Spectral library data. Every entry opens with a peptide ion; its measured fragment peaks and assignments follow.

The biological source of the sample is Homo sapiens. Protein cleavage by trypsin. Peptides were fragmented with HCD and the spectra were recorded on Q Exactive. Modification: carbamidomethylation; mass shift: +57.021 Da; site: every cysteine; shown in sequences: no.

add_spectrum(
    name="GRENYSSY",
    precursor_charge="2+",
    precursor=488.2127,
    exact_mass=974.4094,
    mz=np.array([136.076, 182.082, 165.055, 84.082, 269.113, 457.217, 592.285, 86.097, 766.349, 679.316, 223.109, 107.050, 320.124, 296.646, 70.066, 129.103, 620.282, 707.311, 776.330, 147.113, 214.131, 123.045, 72.082, 147.045, 175.120, 91.055, 188.072, 84.045, 147.077, 119.050, 429.221, 288.135, 136.086, 102.056, 689.302, 459.488, 251.104, 197.105, 130.087, 175.072]),
    relInt=np.array([999, 724, 370, 233, 204, 195, 185, 155, 134, 126, 114, 109, 104, 100, 98, 94, 91, 83, 73, 50, 48, 45, 42, 42, 41, 41, 39, 39, 39, 37, 35, 34, 33, 32, 31, 31, 29, 28, 27, 26]),
    assignment=["Imm-Y", "y1", "", "", "y2", "b4", "a5", "", "", "a6", "", "", "", "", "", "", "b5", "b6", "b7-18", "", "b2", "", "", "", "", "", "", "Imm-E-18", "internal SS-28", "", "a4", "", "", "Imm-E", "b6-18", "", "y2-18", "b2-17", "", "internal SS"]
)
Match probability: 99%